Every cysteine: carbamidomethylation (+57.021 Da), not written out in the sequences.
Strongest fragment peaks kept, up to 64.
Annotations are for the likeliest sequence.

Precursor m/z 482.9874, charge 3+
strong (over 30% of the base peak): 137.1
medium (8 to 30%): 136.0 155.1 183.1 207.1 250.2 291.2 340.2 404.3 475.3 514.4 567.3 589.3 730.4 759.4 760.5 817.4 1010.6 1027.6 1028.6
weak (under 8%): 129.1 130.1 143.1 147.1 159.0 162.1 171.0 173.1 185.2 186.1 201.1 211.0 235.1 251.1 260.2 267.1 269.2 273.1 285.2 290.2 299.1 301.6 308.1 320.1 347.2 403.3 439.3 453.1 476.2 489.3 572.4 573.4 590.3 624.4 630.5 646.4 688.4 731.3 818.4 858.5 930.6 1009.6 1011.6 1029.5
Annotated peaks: y1-H2O at 137.1; y9 at 1027.6; y5 at 589.3; y7 at 817.4; y9 iso1 at 1028.6; y2 at 291.2; b7 at 759.4; y1 at 155.1; y4 at 475.3; y9²⁺ at 514.4; y3 at 404.3; y9-NH3 at 1010.6; b7 iso1 at 760.5; y6 at 688.4; a2 at 143.1; b2 at 171.0; a5 at 489.3; y5 iso1 at 590.3; y8 at 930.6; y9-NH3 iso1 at 1011.6; y7 iso1 at 818.4; y9-H2O at 1009.6; b4-NH3 at 403.3; y5-NH3 at 572.4; b8 at 858.5
Putative peptide: LGLK(+8.01)PLEVNAIK(+8.01)K(+8.01)
P(correct): 99%
Also possible: n/a
Mods: a heavy SILAC label on K4, a heavy SILAC label on K12 and a heavy SILAC label on K13; Theoretical neutral mass: 1445.9396 Da; Intensity explained: 56%; Backbone bonds with an ion: 10 of 12; Protein: U4/U6.U5 tri-snRNP-associated protein 1 (SART1, O43290); Taxon: Homo sapiens; Measured neutral mass: 1445.940 Da

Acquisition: Sample from Homo sapiens. Instrument = Orbitrap Fusion. Fragments were measured at unit resolution, so match them within 0.5 m/z.